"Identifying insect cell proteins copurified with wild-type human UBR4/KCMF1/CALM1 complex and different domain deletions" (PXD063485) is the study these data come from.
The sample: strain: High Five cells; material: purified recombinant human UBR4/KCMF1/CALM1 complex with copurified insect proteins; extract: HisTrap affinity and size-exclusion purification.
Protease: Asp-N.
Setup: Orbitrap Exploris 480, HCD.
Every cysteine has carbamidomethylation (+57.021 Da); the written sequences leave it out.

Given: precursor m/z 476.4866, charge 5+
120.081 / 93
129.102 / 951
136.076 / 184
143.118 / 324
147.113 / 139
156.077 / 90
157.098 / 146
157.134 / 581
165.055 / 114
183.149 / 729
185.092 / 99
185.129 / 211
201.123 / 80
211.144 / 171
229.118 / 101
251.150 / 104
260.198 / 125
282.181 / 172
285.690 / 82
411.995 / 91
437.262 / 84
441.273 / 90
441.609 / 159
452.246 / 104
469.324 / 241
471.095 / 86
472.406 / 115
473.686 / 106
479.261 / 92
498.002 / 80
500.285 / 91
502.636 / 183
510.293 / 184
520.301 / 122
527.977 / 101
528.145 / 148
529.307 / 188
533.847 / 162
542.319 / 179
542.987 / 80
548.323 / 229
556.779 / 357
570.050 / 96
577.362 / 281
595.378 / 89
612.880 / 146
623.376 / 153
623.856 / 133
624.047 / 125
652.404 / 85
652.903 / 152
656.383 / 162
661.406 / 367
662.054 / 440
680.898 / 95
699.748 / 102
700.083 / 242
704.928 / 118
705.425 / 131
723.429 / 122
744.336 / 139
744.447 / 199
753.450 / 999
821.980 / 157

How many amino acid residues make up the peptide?
Residue count: 21.

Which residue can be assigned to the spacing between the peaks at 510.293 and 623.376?
The gap is 113.083, which matches leucine or isoleucine (L/I), residue mass 113.084.

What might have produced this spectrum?
- PLAIDLLHPSPASEKRKHKLK: 99%

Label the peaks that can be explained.
y1: 147.113
y2: 260.198
y7^2+: 469.324
y8^2+: 533.847
y9^2+: 577.362
y10^2+: 612.880
y11^2+: 661.406
y11^3+: 441.273
y12^2+: 704.928
y13^2+: 753.450
y13^3+: 502.636
y14^2+: 821.980
y14^3+: 548.323
y17^3+: 662.054
y18^3+: 699.748
y19^3+: 723.429
b2: 211.144
b3: 282.181
b5: 510.293
b6: 623.376
b8^2+: 437.262
b10^2+: 529.307
y1-18: 129.102
y11-18^2+: 652.404
y13-18^2+: 744.447
b10-18^2+: 520.301
a2: 183.149
a6: 595.378
internal PS-28: 157.098
internal LA-28: 157.134
internal PS: 185.092
internal LA: 185.129
internal ID-28: 201.123
internal ID: 229.118
internal LH: 251.150
internal DLLH: 479.261
y18^3+ 13C: 700.083
y12^2+ 13C: 705.425

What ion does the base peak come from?
Peak m/z 753.450 -> y13^2+: the last 13 residues (PSPASEKRKHKLK), charge 2+.

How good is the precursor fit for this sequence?
+0.4 ppm, based on a calculated m/z of 476.4864.

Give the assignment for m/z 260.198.
The peak at m/z 260.198 is the ion y2, which here means the last 2 residues (LK), charge 1+.

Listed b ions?
b2, b3, b5, b6, b8 and b10.